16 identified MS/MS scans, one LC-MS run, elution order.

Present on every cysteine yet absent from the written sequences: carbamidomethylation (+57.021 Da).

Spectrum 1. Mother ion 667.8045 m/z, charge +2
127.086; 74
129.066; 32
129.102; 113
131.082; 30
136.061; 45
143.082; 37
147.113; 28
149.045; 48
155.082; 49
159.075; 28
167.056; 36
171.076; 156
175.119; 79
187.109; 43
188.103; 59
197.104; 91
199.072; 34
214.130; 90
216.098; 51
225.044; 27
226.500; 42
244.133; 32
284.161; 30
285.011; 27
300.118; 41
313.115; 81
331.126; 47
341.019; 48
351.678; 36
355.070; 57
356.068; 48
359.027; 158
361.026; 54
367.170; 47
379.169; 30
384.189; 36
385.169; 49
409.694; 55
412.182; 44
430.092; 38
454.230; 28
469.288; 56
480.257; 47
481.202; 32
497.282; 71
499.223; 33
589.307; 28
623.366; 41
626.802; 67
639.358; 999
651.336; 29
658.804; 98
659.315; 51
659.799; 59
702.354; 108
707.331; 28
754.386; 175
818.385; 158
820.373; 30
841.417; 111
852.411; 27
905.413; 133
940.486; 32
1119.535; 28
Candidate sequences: {"QSDVSPEAM[+15.9949]QAR": "90%"}
Monoisotopic mass: 1333.5932 Da; Neutral mass: 1333.594 Da
Fragment annotation:
- 175.119: y1
- 818.385: y7
- 409.694: y7 2+
- 905.413: y8
- 216.098: b2
- 331.126: b3
- 754.386: y7-CH4SO
- 841.417: y8-CH4SO
- 940.486: y9-CH4SO
- 199.072: b2-NH3
- 313.115: b3-H2O
- 412.182: b4-H2O
- 499.223: b5-H2O
- 188.103: a2
- 658.804: prec-H2O 2+

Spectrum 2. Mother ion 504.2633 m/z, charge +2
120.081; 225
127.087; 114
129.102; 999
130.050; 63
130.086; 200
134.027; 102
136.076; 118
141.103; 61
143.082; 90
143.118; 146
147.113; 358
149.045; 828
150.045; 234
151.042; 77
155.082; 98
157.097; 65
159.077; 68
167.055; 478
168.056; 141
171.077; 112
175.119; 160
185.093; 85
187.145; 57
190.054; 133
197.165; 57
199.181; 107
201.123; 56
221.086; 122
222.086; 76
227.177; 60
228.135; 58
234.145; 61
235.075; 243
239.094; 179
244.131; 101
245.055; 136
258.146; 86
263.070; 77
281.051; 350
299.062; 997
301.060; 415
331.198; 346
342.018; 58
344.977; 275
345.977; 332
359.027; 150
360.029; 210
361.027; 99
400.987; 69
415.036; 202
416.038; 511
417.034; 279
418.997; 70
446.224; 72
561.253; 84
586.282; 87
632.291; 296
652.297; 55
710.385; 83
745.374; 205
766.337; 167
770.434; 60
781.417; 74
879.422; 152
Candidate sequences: {"KLNDDFQK": "90%"}
Monoisotopic mass: 1006.5084 Da; Neutral mass: 1006.512 Da
Fragment annotation:
- 147.113: y1
- 652.297: y5
- 766.337: y6
- 879.422: y7
- 586.282: b5
- 129.102: y1-H2O
- 130.086: y1-NH3
- 258.146: y2-NH3
- 120.081: Imm-F

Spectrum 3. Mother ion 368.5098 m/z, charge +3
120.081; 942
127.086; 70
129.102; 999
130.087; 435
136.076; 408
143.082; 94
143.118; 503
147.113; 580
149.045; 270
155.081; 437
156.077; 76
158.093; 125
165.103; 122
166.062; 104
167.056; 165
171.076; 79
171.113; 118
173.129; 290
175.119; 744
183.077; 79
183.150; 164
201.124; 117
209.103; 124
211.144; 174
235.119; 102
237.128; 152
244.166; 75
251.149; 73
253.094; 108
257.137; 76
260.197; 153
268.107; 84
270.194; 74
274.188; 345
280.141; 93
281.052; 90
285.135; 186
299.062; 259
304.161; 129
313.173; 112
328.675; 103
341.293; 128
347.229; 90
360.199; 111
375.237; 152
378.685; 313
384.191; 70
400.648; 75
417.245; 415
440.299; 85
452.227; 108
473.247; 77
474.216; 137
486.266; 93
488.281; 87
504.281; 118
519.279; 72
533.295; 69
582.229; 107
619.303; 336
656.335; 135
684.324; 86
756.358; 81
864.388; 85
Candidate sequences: {"EAFHDETVR": "99%"}
Monoisotopic mass: 1102.5043 Da; Neutral mass: 1102.508 Da
Fragment annotation:
- 175.119: y1
- 274.188: y2
- 375.237: y3
- 504.281: y4
- 619.303: y5
- 756.358: y6
- 378.685: y6 2+
- 452.227: y7 2+
- 158.093: y1-NH3
- 486.266: y4-H2O
- 183.077: b2-H2O
- 582.229: b5-H2O
- 120.081: Imm-F

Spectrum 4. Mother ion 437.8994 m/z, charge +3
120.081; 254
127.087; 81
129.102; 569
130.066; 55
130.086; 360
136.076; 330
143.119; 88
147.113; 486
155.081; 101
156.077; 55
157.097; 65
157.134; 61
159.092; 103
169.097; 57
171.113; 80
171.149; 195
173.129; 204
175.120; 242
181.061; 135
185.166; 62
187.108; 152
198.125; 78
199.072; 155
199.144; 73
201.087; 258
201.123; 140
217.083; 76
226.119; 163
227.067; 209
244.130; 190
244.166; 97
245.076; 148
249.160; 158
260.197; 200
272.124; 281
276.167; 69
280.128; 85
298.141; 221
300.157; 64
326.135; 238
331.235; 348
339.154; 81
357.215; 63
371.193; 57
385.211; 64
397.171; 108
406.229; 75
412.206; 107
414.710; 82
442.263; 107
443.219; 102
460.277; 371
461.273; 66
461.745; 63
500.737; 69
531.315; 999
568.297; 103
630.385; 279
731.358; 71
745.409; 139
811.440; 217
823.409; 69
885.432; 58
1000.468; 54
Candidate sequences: {"VLVDGPYGHAQR": "90%"}
Monoisotopic mass: 1310.6731 Da; Neutral mass: 1310.676 Da
Fragment annotation:
- 175.120: y1
- 568.297: y5
- 731.358: y6
- 414.710: y7 2+
- 885.432: y8
- 443.219: y8 2+
- 1000.468: y9
- 500.737: y9 2+
- 185.166: a2
- 136.076: Imm-Y
Likely interfering peptide: EDVAEALK/2 at m/z 437.73, with y1 147.113, b2 245.076, y2 260.197, y3 331.235, y4 460.277, y5 531.315, y6 630.385, y7 745.409

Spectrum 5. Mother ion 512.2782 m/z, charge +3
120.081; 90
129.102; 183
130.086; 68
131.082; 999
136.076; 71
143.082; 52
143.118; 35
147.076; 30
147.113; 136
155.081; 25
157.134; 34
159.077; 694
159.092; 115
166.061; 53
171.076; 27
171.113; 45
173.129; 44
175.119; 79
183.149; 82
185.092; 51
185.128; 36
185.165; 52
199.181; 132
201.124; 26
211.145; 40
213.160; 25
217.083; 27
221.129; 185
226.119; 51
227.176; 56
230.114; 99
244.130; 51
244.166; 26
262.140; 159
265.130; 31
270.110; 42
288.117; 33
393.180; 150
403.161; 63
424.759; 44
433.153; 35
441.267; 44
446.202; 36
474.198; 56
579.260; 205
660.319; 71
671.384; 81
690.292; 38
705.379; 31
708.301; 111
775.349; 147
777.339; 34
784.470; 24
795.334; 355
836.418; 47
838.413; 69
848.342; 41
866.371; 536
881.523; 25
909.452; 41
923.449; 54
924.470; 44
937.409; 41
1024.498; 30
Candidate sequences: {"ILVANTSMDTDKVK": "90%"}
Monoisotopic mass: 1533.8072 Da; Neutral mass: 1533.813 Da
Fragment annotation:
- 147.113: y1
- 705.379: y6
- 836.418: y7
- 923.449: y8
- 1024.498: y9
- 227.176: b2
- 129.102: y1-H2O
- 130.086: y1-NH3
- 199.181: a2
Likely interfering peptide: SAASEWMDK/2 at m/z 512.72, with b2 159.077, b3 230.114, y2 262.140, y3 393.180, y4 579.260, y5 708.301, y6 795.334, y7 866.371, y8 937.409

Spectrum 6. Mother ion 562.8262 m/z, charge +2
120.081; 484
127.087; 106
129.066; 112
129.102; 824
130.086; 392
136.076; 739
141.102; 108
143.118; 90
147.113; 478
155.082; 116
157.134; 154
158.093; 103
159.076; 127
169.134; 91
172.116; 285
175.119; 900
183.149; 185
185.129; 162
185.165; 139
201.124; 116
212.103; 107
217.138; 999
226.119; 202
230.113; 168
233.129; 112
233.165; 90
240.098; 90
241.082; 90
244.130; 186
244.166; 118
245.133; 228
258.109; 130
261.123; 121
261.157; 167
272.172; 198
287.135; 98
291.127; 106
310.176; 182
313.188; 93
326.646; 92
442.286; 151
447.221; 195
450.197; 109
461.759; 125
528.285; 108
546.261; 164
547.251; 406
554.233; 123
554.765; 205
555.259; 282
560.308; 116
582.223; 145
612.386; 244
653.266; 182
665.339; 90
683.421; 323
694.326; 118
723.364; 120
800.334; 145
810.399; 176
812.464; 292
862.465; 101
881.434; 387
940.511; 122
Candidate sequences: {"LAQEAGIAVPR": "99%"}
Monoisotopic mass: 1123.6350 Da; Neutral mass: 1123.638 Da
Fragment annotation:
- 175.119: y1
- 272.172: y2
- 612.386: y6
- 683.421: y7
- 812.464: y8
- 185.129: b2
- 313.188: b3
- 158.093: y1-NH3
- 461.759: y9-H2O 2+
- 157.134: a2
- 240.098: int. EAG-H2O
- 258.109: int. EAG

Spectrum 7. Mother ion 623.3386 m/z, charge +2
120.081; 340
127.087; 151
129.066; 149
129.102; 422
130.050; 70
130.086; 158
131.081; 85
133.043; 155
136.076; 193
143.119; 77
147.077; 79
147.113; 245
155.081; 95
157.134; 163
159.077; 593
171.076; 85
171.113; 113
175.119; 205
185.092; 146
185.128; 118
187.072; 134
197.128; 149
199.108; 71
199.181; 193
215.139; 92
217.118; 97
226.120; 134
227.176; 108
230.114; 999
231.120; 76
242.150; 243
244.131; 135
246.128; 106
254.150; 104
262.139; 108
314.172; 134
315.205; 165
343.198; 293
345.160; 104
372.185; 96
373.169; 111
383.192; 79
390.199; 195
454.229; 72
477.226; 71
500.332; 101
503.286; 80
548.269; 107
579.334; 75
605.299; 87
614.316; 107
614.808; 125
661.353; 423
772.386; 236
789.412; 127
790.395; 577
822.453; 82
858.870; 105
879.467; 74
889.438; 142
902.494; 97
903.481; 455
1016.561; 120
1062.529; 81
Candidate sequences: {"TGALIEGTIQDK": "99%"}
Monoisotopic mass: 1244.6612 Da; Neutral mass: 1244.663 Da
Fragment annotation:
- 147.113: y1
- 262.139: y2
- 390.199: y3
- 503.286: y4
- 661.353: y6
- 790.395: y7
- 903.481: y8
- 1016.561: y9
- 159.077: b2
- 230.114: b3
- 343.198: b4
- 129.102: y1-H2O
- 130.086: y1-NH3
- 244.131: y2-H2O
- 372.185: y3-H2O
- 373.169: y3-NH3
- 772.386: y7-H2O
- 131.081: a2
- 315.205: a4
- 129.066: int. GA
- 187.072: int. EG
- 197.128: int. TI-H2O
- 199.181: int. LI-CO
- 215.139: int. TI
- 227.176: int. LI
- 242.150: int. IQ
Likely interfering peptide: IACIQLASGADK/2 at m/z 623.83, with b2 185.128, b3 345.160, y6 548.269, y8 789.412, y9 902.494, y10 1062.529

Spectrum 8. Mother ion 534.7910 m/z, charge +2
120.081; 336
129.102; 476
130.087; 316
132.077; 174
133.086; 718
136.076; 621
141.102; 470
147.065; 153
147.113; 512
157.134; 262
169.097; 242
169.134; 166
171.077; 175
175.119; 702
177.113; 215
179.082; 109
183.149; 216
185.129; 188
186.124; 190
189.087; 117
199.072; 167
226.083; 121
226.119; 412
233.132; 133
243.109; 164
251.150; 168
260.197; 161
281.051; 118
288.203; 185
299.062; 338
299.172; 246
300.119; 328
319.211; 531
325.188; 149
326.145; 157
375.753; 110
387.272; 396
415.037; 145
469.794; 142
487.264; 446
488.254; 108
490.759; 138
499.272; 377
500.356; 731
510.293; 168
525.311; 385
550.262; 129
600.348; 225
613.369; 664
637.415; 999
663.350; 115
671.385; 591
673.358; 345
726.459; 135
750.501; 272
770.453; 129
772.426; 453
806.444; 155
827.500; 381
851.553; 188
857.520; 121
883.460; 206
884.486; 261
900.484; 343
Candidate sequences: {"APQVYSYIK": "99%"}
Monoisotopic mass: 1067.5651 Da; Neutral mass: 1067.567 Da
Fragment annotation:
- 147.113: y1
- 260.197: y2
- 510.293: y4
- 673.358: y5
- 772.426: y6
- 900.484: y7
- 499.272: y8 2+
- 169.097: b2
- 129.102: y1-H2O
- 130.087: y1-NH3
- 883.460: y7-NH3
- 490.759: y8-NH3 2+
- 141.102: a2
- 325.188: int. PQV
- 488.254: int. PQVY
- 136.076: Imm-Y

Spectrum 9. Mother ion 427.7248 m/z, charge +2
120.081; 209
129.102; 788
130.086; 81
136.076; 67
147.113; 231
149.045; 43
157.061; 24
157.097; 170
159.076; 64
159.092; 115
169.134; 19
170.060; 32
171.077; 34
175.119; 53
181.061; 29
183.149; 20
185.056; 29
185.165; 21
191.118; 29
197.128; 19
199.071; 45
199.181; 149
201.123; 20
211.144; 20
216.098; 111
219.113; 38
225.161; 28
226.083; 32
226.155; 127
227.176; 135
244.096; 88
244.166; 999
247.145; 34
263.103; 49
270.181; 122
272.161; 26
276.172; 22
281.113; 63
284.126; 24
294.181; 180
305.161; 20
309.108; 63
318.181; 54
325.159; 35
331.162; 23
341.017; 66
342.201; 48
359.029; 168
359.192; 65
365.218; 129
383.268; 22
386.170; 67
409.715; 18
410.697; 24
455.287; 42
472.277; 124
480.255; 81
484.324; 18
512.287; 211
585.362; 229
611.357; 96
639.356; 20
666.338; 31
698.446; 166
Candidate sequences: {"NEVFAFK": "98%"}
Monoisotopic mass: 853.4334 Da; Neutral mass: 853.435 Da
Fragment annotation:
- 147.113: y1
- 294.181: y2
- 365.218: y3
- 512.287: y4
- 611.357: y5
- 244.096: b2
- 129.102: y1-H2O
- 130.086: y1-NH3
- 276.172: y2-H2O
- 226.083: b2-H2O
- 216.098: a2
- 318.181: int. VFA
- 120.081: Imm-F

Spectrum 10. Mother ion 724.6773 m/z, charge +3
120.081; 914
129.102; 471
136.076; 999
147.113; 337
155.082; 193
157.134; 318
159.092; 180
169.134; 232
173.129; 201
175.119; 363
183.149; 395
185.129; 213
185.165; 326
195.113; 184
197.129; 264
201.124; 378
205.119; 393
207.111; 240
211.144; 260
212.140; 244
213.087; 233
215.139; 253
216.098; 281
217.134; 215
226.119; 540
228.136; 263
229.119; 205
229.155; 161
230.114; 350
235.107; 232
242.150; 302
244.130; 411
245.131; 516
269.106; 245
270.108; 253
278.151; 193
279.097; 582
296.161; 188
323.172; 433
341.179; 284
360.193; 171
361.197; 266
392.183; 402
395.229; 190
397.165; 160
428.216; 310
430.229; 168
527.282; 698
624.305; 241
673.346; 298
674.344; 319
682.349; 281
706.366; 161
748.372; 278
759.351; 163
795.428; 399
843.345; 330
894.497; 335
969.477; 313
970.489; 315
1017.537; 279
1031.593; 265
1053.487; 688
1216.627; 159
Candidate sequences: {"YDLVQLASNDPIEDDHAEK": "90%"}
Monoisotopic mass: 2171.0019 Da; Neutral mass: 2171.010 Da
Fragment annotation:
- 147.113: y1
- 843.345: y7
- 1053.487: y9
- 279.097: b2
- 392.183: b3
- 129.102: y1-H2O
- 136.076: Imm-Y

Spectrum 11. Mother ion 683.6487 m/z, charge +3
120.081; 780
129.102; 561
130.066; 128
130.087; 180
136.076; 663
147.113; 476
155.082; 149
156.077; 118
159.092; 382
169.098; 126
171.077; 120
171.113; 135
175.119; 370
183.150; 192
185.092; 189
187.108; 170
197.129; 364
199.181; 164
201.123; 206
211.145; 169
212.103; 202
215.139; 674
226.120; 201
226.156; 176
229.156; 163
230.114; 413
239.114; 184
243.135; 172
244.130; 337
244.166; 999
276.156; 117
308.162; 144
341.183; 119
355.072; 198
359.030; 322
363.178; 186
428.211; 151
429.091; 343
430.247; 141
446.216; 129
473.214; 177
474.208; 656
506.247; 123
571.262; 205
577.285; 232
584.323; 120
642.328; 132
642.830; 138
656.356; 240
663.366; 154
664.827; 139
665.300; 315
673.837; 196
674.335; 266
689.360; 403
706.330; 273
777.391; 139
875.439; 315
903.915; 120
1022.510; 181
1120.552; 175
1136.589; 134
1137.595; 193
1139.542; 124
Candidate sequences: {"ELADYEHAIDSVEATEEK": "90%"}
Monoisotopic mass: 2047.9222 Da; Neutral mass: 2047.924 Da
Fragment annotation:
- 147.113: y1
- 276.156: y2
- 506.247: y4
- 577.285: y5
- 706.330: y6
- 1120.552: y10
- 664.827: y12 2+
- 903.915: y16 2+
- 243.135: b2
- 129.102: y1-H2O
- 130.087: y1-NH3
- 130.066: y2-NH3 2+
- 215.139: a2
- 136.076: Imm-Y

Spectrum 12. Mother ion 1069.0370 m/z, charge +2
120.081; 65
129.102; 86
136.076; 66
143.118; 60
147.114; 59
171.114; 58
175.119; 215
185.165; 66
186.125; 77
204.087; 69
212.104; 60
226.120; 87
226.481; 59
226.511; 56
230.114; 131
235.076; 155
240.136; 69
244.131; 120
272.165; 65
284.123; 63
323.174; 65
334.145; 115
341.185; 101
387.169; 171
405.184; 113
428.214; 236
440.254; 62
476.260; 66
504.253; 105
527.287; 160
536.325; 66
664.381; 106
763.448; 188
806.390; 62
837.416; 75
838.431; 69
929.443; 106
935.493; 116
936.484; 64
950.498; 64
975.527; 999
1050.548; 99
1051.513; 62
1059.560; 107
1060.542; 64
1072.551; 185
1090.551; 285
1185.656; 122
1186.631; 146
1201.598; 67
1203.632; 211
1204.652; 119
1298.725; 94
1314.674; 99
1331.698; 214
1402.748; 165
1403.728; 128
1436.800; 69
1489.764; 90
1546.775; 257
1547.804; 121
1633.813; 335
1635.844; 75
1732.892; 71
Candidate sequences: {"AVSM[+15.9949]VSGSAQLDPDVQTFLR": "99%"}
Monoisotopic mass: 2136.0521 Da; Neutral mass: 2136.059 Da
Fragment annotation:
- 175.119: y1
- 536.325: y4
- 664.381: y5
- 763.448: y6
- 975.527: y8
- 1090.551: y9
- 1203.632: y10
- 1331.698: y11
- 1402.748: y12
- 1489.764: y13
- 1546.775: y14
- 1633.813: y15
- 1732.892: y16
- 171.114: b2
- 405.184: b4
- 504.253: b5
- 1072.551: y9-H2O
- 1186.631: y10-NH3
- 1314.674: y11-NH3
- 240.136: b3-H2O
- 341.185: b4-CH4SO
- 387.169: b4-H2O
- 440.254: b5-CH4SO
- 527.287: b6-CH4SO
- 143.118: a2
- 212.104: int. QT-H2O
- 226.120: int. VSG-H2O
- 230.114: int. QT
- 235.076: int. SM[+15.9949]
- 244.131: int. VSG
- 334.145: int. VSM[+15.9949]
- 428.214: int. AQLD
- 120.081: Imm-F

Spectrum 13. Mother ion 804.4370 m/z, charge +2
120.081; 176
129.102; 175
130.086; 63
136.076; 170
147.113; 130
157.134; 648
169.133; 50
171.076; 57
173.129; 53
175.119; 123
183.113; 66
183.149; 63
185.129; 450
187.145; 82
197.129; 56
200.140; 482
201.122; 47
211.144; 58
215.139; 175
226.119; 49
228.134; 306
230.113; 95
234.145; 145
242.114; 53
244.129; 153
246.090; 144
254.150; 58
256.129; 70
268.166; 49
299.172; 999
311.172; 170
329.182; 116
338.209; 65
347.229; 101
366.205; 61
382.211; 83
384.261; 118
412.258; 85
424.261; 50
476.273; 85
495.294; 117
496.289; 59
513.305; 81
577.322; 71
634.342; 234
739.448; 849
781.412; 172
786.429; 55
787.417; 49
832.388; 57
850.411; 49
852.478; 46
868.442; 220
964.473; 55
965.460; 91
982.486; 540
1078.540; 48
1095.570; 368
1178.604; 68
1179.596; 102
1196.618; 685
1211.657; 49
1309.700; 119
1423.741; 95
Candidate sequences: {"AINITINSFGTELSK": "99%"}
Monoisotopic mass: 1606.8566 Da; Neutral mass: 1606.859 Da
Fragment annotation:
- 147.113: y1
- 234.145: y2
- 347.229: y3
- 476.273: y4
- 577.322: y5
- 634.342: y6
- 781.412: y7
- 868.442: y8
- 982.486: y9
- 1095.570: y10
- 1196.618: y11
- 1309.700: y12
- 1423.741: y13
- 185.129: b2
- 299.172: b3
- 412.258: b4
- 513.305: b5
- 129.102: y1-H2O
- 130.086: y1-NH3
- 964.473: y9-H2O
- 965.460: y9-NH3
- 1078.540: y10-NH3
- 1178.604: y11-H2O
- 1179.596: y11-NH3
- 495.294: b5-H2O
- 157.134: a2
- 384.261: a4
- 173.129: int. LS-CO
- 183.113: int. LS-H2O
- 187.145: int. IT-CO
- 197.129: int. IT-H2O
- 200.140: int. IN-CO
- 201.122: int. LS
- 215.139: int. IT
- 228.134: int. IN
- 311.172: int. NIT-H2O
- 329.182: int. NIT
- 120.081: Imm-F

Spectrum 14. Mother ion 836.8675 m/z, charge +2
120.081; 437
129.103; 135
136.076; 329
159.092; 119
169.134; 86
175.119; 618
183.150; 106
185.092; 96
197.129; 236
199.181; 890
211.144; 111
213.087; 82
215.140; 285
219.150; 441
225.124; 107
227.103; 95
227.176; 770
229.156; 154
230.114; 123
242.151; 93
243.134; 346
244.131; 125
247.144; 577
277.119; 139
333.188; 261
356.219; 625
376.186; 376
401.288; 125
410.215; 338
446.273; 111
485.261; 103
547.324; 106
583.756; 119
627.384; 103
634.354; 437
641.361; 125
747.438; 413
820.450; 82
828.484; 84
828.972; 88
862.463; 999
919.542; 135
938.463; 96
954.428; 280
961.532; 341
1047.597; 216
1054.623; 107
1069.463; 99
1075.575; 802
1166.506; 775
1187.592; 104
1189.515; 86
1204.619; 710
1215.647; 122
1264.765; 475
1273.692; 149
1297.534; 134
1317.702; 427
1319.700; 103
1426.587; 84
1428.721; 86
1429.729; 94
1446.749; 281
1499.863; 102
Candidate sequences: {"VFEMPDGYNQMWR": "99%"}
Monoisotopic mass: 1671.7174 Da; Neutral mass: 1671.720 Da
Fragment annotation:
- 175.119: y1
- 954.428: y7
- 1069.463: y8
- 1166.506: y9
- 583.756: y9 2+
- 1426.587: y11
- 247.144: b2
- 376.186: b3
- 219.150: a2
- 120.081: Imm-F
- 136.076: Imm-Y
- 159.092: Imm-W

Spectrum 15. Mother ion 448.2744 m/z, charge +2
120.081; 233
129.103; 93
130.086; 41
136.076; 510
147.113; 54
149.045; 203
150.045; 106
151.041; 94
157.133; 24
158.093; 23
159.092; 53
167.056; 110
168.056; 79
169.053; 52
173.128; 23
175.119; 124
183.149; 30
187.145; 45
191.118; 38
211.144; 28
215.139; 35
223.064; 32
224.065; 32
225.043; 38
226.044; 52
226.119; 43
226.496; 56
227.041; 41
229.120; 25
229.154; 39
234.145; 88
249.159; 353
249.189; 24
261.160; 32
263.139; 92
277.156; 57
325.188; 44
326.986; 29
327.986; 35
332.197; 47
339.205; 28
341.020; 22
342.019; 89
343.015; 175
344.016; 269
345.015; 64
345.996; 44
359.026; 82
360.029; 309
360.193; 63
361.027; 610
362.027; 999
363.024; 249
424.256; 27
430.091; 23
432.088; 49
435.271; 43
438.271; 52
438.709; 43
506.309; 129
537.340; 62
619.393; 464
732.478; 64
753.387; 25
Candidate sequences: {"YILAFLR": "98%"}
Monoisotopic mass: 894.5327 Da; Neutral mass: 894.534 Da
Fragment annotation:
- 175.119: y1
- 435.271: y3
- 506.309: y4
- 619.393: y5
- 732.478: y6
- 277.156: b2
- 158.093: y1-NH3
- 249.159: a2
- 332.197: int. LAF
- 120.081: Imm-F
- 136.076: Imm-Y

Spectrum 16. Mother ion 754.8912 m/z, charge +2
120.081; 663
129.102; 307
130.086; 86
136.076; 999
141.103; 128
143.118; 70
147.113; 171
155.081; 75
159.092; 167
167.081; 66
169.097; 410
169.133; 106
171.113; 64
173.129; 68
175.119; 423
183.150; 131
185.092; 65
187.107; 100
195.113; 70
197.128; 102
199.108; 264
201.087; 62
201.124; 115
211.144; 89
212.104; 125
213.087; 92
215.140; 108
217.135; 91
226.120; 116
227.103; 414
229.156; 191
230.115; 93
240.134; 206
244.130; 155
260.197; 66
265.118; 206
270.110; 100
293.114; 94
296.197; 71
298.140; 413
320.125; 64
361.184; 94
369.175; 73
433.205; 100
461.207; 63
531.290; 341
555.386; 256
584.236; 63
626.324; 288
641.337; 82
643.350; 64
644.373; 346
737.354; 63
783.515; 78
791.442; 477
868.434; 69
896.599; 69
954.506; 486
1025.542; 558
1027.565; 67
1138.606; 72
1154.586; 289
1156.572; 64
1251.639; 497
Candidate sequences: {"VSAPEAYFLGIADR": "99%"}
Monoisotopic mass: 1507.7671 Da; Neutral mass: 1507.768 Da
Fragment annotation:
- 175.119: y1
- 361.184: y3
- 531.290: y5
- 644.373: y6
- 791.442: y7
- 954.506: y8
- 1025.542: y9
- 1154.586: y10
- 1251.639: y11
- 626.324: y11 2+
- 187.107: b2
- 169.097: b2-H2O
- 240.134: b3-H2O
- 143.118: int. LG-CO
- 171.113: int. LG
- 199.108: int. PE-CO
- 201.087: int. EA
- 227.103: int. PE
- 298.140: int. APE
- 369.175: int. APEA
- 461.207: int. PEAY
- 120.081: Imm-F
- 136.076: Imm-Y

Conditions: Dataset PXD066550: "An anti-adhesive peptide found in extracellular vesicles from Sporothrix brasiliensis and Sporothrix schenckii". The analysed material came from Sporothrix sp. EVs lyophilized, bead-lysed in 8 M urea, reduced (DTT), alkylated (iodoacetamide), trypsin-digested, stage-tip desalted; nanoLC C18 90-min gradient on Orbitrap Exploris 480, DDA with HCD. The sample was digested using trypsin. The instrument was Orbitrap Exploris 480, and the fragmentation method was HCD.